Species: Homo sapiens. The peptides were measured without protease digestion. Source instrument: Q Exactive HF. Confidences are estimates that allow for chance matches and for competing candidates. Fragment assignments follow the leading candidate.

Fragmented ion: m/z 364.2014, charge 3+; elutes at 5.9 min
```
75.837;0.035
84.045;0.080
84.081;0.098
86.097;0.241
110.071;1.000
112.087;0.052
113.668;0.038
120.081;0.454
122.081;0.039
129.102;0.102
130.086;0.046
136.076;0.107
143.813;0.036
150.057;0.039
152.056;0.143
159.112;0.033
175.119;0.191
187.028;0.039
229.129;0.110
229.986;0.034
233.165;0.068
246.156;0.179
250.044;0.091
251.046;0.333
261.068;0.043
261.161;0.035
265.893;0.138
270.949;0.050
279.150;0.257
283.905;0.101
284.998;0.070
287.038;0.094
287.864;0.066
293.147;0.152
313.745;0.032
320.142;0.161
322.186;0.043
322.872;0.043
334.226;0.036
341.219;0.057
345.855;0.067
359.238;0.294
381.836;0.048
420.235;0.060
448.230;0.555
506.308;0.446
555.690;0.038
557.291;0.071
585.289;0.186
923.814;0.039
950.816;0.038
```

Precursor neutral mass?
1089.582 Da. Working: subtract the proton mass 1.00728 from the m/z, then multiply by 3.

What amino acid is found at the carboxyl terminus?
Arginine (R).

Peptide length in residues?
Peptide length = 9 residues.

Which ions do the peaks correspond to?
175.119 → y1
246.156 → y2
359.238 → y3
506.308 → y4
322.186 → y5^2
448.230 → b4
585.289 → b5
293.147 → b5^2
229.129 → y2-NH3
420.235 → a4
557.291 → a5
233.165 → internal FI-CO
261.161 → internal FI
86.097 → immonium L/I
110.071 → immonium H
112.087 → immonium R-NH3
120.081 → immonium F

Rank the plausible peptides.
1. RSFGHFIAR	99%

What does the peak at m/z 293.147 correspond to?
Peak at m/z 293.147, assigned b5^2: the first 5 residues (RSFGH), charge 2+.

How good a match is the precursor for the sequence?
Theoretical m/z = 364.2017, thus error = -0.8 ppm.